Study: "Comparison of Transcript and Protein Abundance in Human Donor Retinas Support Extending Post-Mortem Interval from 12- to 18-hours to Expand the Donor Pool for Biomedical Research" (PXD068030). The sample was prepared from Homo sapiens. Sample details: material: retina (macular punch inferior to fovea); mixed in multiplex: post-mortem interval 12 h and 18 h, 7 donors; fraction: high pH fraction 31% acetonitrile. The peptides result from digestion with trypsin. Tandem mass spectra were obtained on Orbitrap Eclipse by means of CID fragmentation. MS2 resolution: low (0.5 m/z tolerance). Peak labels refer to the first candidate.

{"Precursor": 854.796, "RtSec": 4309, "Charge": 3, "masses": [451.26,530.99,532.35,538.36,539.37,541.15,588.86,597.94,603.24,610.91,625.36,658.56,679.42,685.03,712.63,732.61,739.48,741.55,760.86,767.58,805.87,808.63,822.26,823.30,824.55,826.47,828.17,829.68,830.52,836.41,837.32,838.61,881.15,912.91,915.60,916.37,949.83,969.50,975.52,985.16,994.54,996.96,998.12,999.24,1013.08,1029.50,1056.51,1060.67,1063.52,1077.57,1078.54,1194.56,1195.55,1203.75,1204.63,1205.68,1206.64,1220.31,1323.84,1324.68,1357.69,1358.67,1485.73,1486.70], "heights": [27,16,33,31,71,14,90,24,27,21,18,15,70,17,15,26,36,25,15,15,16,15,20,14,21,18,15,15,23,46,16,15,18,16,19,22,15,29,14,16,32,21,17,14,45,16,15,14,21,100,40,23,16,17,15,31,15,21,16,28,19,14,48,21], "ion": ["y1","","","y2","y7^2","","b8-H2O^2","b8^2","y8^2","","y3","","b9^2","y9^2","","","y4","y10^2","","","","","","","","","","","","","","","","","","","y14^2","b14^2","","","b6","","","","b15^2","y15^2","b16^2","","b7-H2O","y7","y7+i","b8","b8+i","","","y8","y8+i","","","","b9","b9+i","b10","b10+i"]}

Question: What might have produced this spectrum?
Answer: [TMTpro]-LSC[Carbamidomethyl]SELSLYQPLQNSSK[TMTpro] (prob. 0.99)

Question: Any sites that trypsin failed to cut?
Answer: No, none.

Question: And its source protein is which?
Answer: Tyrosine-protein phosphatase non-receptor type 13 (PTPN13, Q12923), residues 935 to 951.